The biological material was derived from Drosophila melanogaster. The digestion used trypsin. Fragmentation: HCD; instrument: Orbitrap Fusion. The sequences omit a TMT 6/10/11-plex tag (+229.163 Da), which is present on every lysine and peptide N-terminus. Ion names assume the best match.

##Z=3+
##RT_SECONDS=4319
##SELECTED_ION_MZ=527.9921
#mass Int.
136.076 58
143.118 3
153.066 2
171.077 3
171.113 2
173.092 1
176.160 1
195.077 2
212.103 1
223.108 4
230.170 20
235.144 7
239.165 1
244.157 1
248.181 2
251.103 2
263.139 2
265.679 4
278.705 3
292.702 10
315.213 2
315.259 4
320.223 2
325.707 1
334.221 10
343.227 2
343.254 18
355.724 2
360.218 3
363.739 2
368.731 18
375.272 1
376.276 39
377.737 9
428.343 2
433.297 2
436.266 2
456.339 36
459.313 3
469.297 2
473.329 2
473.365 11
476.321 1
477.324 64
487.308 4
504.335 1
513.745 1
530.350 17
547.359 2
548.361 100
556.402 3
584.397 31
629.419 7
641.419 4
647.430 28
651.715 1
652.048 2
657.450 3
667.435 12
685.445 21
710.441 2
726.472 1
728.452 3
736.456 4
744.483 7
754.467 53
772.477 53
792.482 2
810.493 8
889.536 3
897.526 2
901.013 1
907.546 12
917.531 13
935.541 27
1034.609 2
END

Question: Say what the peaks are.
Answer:
y1+	376.276
y2+	477.324
y2++	239.165
y3+	548.361
y4+	647.430
y5+	810.493
y6+	897.526
b1+	343.254
b2+	456.339
b3+	584.397
b4+	685.445
b5+	772.477
b6+	935.541
b7+	1034.609
y2-H2O+	459.313
y3-H2O+	530.350
y3-H2O++	265.679
y4-H2O+	629.419
y4-H2O++	315.213
y5-H2O+	792.482
b4-H2O+	667.435
b5-H2O+	754.467
b6-H2O+	917.531
a1+	315.259
a2+	428.343
a3+	556.402
a4+	657.450
a5+	744.483
a6+	907.546
int. VA-CO	143.118
int. VA	171.113
int. AT	173.092
int. SY-CO	223.108
int. YV-CO	235.144
int. SY	251.103
int. YV	263.139
immonium Y	136.076
whole tag	230.170

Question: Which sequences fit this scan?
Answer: LLQTSYVATK
Certainty: 99%